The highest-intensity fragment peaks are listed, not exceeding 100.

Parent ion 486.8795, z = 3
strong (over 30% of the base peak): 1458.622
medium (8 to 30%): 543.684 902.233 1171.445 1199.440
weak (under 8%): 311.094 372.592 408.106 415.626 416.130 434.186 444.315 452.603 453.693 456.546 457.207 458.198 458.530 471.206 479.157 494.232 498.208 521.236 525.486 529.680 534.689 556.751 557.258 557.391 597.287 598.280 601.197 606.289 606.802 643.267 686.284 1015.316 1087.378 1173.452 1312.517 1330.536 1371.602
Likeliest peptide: SC[Carbamidomethyl]VAC[Carbamidomethyl]GNDIALIK with a calcium ion in place of two protons (+37.947 Da); the site is not settled
Match probability: 90%
Measured neutral mass: 1457.617 Da
Peak assignments: y4+ 444.315, y9++ 521.236, y10++ 556.751, y5+ 557.391, y11-H2O++ 597.287, y11++ 606.289, b8+ 902.233, b9+ 1015.316, a11+ 1171.445, b11+ 1199.440, b12+ 1312.517, y12+ 1371.602, p+ 1458.622

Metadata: Proteolysis was carried out with trypsin.